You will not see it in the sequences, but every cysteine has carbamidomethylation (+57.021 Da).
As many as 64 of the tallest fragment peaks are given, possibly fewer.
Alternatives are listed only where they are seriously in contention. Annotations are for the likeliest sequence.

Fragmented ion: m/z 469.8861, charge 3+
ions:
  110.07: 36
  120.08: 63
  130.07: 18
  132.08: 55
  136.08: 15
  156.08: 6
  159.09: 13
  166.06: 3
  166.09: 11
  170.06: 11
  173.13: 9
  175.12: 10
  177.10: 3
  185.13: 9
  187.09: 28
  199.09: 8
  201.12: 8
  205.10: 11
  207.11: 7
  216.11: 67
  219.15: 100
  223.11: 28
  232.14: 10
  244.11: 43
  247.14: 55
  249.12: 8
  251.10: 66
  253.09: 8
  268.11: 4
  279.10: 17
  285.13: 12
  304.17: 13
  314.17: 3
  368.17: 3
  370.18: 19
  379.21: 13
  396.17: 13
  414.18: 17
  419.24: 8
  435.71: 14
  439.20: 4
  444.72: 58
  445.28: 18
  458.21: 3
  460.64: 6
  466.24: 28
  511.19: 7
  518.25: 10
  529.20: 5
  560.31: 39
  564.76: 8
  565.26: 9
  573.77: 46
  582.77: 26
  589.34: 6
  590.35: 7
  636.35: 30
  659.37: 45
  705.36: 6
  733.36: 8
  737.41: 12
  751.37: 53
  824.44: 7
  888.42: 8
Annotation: y1 +R 175.12, y2 +G 232.14, y3 +F 379.21, y4 +S 466.24, y6 +GL 636.35, y7 +D 751.37, y8 +H 888.42, y8++ 444.72, y9++ +F 518.25, y10++ +E 582.77, b2 +GW 244.11, y7-H2O 733.36, y8-H2O++ 435.71, y10-H2O++ 573.77, a2 216.11, int LS-CO 173.13, int FG-CO 177.10, int LS 201.12, int FG 205.10, int HD 253.09, int FH 285.13, int EFH-H2O 396.17, int EFH 414.18, int EFHD 529.20, immonium H 110.07, immonium F 120.08, immonium W 159.09
Putative peptide: GWEFHDGLSFGR (confidence 0.99)
Modifications: none
Calculated mass: 1406.6367 Da
Error: -0.2 ppm
Backbone bonds with an ion: 9 of 11
Protein's organism: Homo sapiens
Measured neutral mass: 1406.636 Da

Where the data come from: Material from Homo sapiens was analysed. The fragments were produced by HCD.